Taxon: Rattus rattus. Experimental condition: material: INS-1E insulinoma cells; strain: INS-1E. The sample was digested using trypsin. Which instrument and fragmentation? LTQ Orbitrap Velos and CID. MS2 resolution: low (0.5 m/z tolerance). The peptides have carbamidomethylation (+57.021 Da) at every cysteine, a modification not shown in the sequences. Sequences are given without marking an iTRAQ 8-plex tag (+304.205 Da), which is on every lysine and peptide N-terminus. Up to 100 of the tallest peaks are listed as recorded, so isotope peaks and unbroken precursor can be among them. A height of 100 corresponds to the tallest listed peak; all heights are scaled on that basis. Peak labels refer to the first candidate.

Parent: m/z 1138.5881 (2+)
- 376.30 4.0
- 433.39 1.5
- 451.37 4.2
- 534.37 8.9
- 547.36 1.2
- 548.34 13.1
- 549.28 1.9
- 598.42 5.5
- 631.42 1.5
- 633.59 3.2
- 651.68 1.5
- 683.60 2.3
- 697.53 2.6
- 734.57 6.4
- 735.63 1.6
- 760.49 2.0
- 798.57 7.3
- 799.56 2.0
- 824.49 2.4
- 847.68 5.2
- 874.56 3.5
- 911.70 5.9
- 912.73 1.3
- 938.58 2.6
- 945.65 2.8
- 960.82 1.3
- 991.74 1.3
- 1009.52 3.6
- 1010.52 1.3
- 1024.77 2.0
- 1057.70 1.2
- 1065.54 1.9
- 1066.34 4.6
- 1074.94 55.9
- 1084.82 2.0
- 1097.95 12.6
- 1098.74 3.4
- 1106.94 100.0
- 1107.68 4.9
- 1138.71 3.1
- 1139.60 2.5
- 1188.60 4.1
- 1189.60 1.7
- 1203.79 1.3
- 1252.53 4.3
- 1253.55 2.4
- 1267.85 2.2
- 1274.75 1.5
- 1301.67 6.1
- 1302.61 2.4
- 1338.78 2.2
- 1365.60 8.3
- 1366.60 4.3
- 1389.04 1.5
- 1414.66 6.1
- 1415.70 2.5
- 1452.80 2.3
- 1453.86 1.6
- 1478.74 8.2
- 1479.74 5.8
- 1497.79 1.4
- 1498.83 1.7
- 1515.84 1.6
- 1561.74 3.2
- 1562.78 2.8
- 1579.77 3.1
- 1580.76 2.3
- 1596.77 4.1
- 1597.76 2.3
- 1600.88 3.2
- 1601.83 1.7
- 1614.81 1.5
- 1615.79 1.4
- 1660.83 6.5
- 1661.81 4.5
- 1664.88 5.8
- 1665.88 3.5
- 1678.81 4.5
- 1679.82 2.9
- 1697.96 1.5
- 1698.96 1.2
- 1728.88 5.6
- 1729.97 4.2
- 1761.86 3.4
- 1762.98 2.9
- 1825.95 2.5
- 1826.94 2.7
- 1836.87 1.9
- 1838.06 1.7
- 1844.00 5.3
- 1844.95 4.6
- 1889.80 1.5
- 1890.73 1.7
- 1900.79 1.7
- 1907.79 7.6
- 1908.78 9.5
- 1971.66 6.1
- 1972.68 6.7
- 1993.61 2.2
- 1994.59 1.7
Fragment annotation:
y1 +K 451.37
y2 +M[Oxidation] 598.42
y3 +V 697.53
y4 +T 798.57
y5 +L 911.70
y6 +I 1024.77
y8 +EN 1267.85
y9 +A 1338.78
y10 +N 1452.80
y12 +M[Oxidation]E 1728.88
y13 +D 1844.00
b1 +A 376.30
b3 +GD 548.34
b5 +M[Oxidation]E 824.49
b6 +N 938.58
b7 +A 1009.52
b9 +EN 1252.53
b10 +I 1365.60
b11 +L 1478.74
b12 +T 1579.77
b13 +V 1678.81
b12-H2O 1561.74
b13-H2O 1660.83
b3 M+1 549.28
y4 M+1 799.56
y5 M+1 912.73
b7 M+1 1010.52
b9 M+1 1253.55
b10 M+1 1366.60
y10 M+1 1453.86
b11 M+1 1479.74
b12 M+1 1580.76
b13 M+1 1679.82
y12 M+1 1729.97
y13 M+1 1844.95
Rank 1: AGDM[Oxidation]ENAENILTVM[Oxidation]K (prob. 99%)
Mods: oxidation on M4 and oxidation on M14; Elemental formula: C81[13C]14H162N24[15N]2O33S2; Mass error: -1.4 ppm; Backbone bonds with an ion: 12 of 14; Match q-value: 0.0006; Measured neutral mass: 2275.162 Da; Stretches of unproven order: M4-E5, E8-N9